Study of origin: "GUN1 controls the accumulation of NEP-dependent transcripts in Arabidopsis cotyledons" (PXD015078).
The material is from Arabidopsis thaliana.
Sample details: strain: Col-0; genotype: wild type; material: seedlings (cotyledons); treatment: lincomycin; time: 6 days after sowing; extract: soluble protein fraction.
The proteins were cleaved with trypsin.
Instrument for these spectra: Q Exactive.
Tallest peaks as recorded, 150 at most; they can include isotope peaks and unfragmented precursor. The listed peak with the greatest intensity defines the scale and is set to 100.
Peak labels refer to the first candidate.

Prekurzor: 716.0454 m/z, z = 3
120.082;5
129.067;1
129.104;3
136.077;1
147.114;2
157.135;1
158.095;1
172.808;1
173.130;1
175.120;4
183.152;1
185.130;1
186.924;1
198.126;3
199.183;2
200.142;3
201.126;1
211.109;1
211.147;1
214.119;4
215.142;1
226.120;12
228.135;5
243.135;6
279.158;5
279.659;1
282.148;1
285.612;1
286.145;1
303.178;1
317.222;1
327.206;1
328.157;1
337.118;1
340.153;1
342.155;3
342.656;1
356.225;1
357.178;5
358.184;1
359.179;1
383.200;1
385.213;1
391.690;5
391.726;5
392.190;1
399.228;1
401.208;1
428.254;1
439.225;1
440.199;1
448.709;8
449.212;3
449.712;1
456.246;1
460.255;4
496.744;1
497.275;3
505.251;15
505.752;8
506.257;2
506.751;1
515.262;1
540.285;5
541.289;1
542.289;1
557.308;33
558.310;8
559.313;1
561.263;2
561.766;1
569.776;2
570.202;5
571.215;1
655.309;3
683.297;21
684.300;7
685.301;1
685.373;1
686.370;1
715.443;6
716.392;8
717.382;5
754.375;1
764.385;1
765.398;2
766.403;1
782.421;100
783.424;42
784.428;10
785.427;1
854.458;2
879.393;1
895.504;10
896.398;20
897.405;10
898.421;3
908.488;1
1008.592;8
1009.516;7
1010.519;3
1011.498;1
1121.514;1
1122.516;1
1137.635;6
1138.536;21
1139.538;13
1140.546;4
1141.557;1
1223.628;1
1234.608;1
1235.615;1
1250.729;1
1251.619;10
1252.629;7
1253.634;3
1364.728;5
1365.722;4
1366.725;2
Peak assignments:
y1 175.120
y4 460.255
y5 557.308
y5++ 279.158
y6 685.373
y7 782.421
y8 895.504
y9 1008.592
y10 1137.635
y11 1250.729
b5++ 285.612
b6 683.297
b6++ 342.155
b7++ 391.690
b8++ 448.709
b9++ 505.251
b10 1138.536
b10++ 569.776
b11 1251.619
y1-NH3 158.095
y5-NH3 540.285
y7-NH3 765.398
y7-NH3++ 383.200
b8-NH3 879.393
b8-NH3++ 440.199
b9-NH3++ 496.744
b10-NH3 1121.514
b10-NH3++ 561.263
b11-NH3 1234.608
a11 1223.628
int(LP-CO) 183.152
int(PQ-CO) 198.126
int(NI-CO) 200.142
int(LP) 211.147
int(VN) 214.119
int(LE-CO) 215.142
int(PQ) 226.120
int(NI) 228.135
int(LE) 243.135
int(PPS) 282.148
int(NIV) 327.206
int(NLE) 357.178
int(TNIV) 428.254
int(VNLE) 456.246
y5++ isotope 279.659
b6++ isotope 342.656
int(NLE) isotope 358.184
b7++ isotope 392.190
b8++ isotope 449.212
b8++ 2nd isotope 449.712
b9++ isotope 505.752
b9++ 2nd isotope 506.257
y5-NH3 isotope 541.289
y5 isotope 558.310
y5 2nd isotope 559.313
b10-NH3++ isotope 561.766
b6 isotope 684.300
b6 2nd isotope 685.301
y6 isotope 686.370
y7-NH3 isotope 766.403
y7 isotope 783.424
y7 2nd isotope 784.428
y7 3rd isotope 785.427
b10-NH3 isotope 1122.516
b10 isotope 1139.538
b10 2nd isotope 1140.546
b10 3rd isotope 1141.557
b11-NH3 isotope 1235.615
b11 isotope 1252.629
b11 2nd isotope 1253.634
Proposed peptide: HGC(+57.02)TNIVNLELLPQPPSTR
Est. probability: 0.99
Other candidates: -
Elemental formula: C92H152N28O29S; Neutral mass: 2145.114 Da